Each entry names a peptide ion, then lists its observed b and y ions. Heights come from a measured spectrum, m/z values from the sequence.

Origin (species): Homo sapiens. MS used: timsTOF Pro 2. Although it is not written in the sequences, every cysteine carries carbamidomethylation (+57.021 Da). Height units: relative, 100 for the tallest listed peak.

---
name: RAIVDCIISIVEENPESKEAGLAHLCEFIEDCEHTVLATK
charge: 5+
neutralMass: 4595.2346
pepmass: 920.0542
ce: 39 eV
mz: [432.282,440.298,471.266,514.781,529.769,531.350,587.282,620.858,632.398,715.356,769.457,828.440,846.401,898.499,919.969,941.524,963.485,1028.556,1172.059,1173.557,1207.578]
intensity: [10,64,54,52,45,21,9,47,42,75,24,33,35,100,64,20,70,24,35,16,67]
assignment: ["y4","b4","b8++","b9++","y9++","y5","y10++","b11++","y6","b6","y7","b7","y14++","y8","b16++","b8","b17++","b9","y20++","y10","y21++"]

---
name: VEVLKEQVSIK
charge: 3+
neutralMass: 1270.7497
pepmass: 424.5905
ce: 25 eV
mz: [229.118,347.229,416.250,446.297,472.792,522.327,563.329,574.356,586.848,703.398,826.467,831.493,944.578]
intensity: [78,45,88,76,63,6,35,65,99,37,47,87,100]
assignment: ["b2","y3","y7++","y4","y8++","y9++","b10++","y5","y10++","y6","b7","y7","y8"]

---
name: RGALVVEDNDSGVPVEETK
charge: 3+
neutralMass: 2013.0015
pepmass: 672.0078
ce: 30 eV
mz: [351.687,377.203,477.754,497.319,506.246,578.783,596.388,656.828,702.367,725.430,801.435,840.457,858.457,945.489,954.500,1060.516,1174.559,1213.581,1312.649]
intensity: [44,21,28,37,14,32,8,25,100,15,23,27,13,32,12,20,9,16,17]
assignment: ["y6++","y3","b9++","b5","y4","b11++","b6","b13++","y6","b7","y7","b8","y8","y9","b9","y10","y11","b12","b13"]

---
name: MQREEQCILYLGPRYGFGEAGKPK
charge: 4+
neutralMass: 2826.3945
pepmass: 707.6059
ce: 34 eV
mz: [244.166,337.650,343.695,401.679,416.207,429.282,481.695,500.319,538.237,545.250,594.779,605.322,629.362,653.849,674.293,676.310,682.359,686.383,738.902,802.351,820.433,833.452,876.975,933.517,962.382,997.982,1013.533,1071.517,1075.466,1077.562,1100.027,1164.549,1188.550,1306.690,1351.613]
intensity: [19,30,25,21,16,16,66,26,45,16,18,32,22,22,16,27,100,18,52,17,64,15,69,29,20,24,14,23,42,9,22,16,11,10,12]
assignment: ["y2","b5++","y7++","b6++","b3","y4","b7++","y5","b8++","b4","b9++","y11++","y6","y12++","b5","b10++","y13++","y7","y14++","b6","y15++","y8","y16++","y17++","b7","b16++","y18++","b17++","b8","y19++","b18++","b19++","b9","y12","b10"]

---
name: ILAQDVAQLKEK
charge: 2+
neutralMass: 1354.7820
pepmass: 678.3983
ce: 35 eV
mz: [517.334,541.298,645.393,716.430,815.499,839.462,930.525,1058.584,1129.621]
intensity: [52,97,86,69,91,56,100,78,9]
assignment: ["y4","b5","y5","y6","y7","b8","y8","y9","y10"]

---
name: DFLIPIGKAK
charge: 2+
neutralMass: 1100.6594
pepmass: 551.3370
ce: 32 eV
mz: [263.103,346.245,376.187,403.266,489.271,516.350,613.403,726.487,839.571]
intensity: [22,8,37,10,9,11,100,10,10]
assignment: ["b2","y3","b3","y4","b4","y5","y6","y7","y8"]

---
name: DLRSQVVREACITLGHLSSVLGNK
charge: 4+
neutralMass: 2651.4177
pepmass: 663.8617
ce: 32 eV
mz: [261.156,350.193,431.261,472.251,477.772,477.778,506.283,542.299,577.817,617.362,657.833,669.891,704.394,714.375,764.899,817.478,821.441,849.946,849.951,918.481,1083.591,1124.642]
intensity: [83,68,53,43,18,86,75,74,84,63,81,45,71,100,67,47,43,69,53,86,37,57]
assignment: ["y2","b6++","y4","b4","y9++","b8++","y10++","b9++","b10++","y6","b11++","y13++","y7","b12++","b13++","y8","b14++","y16++","b15++","b16++","b9","y11"]

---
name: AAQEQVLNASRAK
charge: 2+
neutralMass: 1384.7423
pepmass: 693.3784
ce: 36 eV
mz: [374.251,400.183,461.283,528.241,532.320,627.310,646.363,740.394,759.447,858.516,986.574,1115.617,1168.607,1239.644,1243.675]
intensity: [43,24,32,50,39,60,44,28,100,37,52,32,36,39,43]
assignment: ["y3","b4","y4","b5","y5","b6","y6","b7","y7","y8","y9","y10","b11","b12","y11"]

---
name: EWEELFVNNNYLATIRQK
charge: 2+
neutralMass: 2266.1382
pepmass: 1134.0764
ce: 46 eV
mz: [431.272,645.404,687.298,716.441,829.525,1161.521,1220.675,1334.718]
intensity: [91,84,91,74,100,13,74,62]
assignment: ["y3","y5","b5","y6","y7","b9","y10","y11"]